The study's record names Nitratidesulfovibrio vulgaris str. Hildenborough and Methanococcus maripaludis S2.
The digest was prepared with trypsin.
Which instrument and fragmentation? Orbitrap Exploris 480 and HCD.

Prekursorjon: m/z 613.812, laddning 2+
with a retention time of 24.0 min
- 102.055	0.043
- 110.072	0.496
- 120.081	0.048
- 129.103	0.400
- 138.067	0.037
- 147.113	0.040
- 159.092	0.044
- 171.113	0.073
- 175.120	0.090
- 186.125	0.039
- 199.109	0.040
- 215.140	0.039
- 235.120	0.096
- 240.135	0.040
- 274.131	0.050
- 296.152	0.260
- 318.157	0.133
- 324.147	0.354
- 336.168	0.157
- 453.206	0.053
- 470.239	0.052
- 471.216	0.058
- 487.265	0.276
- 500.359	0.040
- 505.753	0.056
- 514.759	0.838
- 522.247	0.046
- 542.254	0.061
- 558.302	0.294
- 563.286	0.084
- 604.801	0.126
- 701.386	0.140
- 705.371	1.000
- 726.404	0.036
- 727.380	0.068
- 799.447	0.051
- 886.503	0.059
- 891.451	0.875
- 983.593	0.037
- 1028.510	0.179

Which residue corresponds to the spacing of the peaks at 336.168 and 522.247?
Peak-to-peak difference 186.079; matches tryptophan (W), residue mass 186.079.

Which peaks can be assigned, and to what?
175.12 y1 | 487.27 y5 | 558.30 y6 | 705.37 y7 | 891.45 y8 | 1028.51 y9 | 514.76 y9(2+) | 563.29 y10(2+) | 199.11 b2 | 336.17 b3 | 522.25 b4 | 470.24 y5-NH3 | 505.75 y9-H2O(2+) | 318.16 b3-H2O | 171.11 a2 | 604.80 p-H2O(2+) | 235.12 internal-PH | 296.15 internal-HW-CO | 324.15 internal-HW | 471.22 internal-HWF | 542.25 internal-HWFA | 110.07 H immonium | 120.08 F immonium | 159.09 W immonium

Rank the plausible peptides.
TPHWFAPGTGR
Reliability: 0.99

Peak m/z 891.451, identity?
m/z 891.451 = y8; the last 8 residues (WFAPGTGR), charge 1+.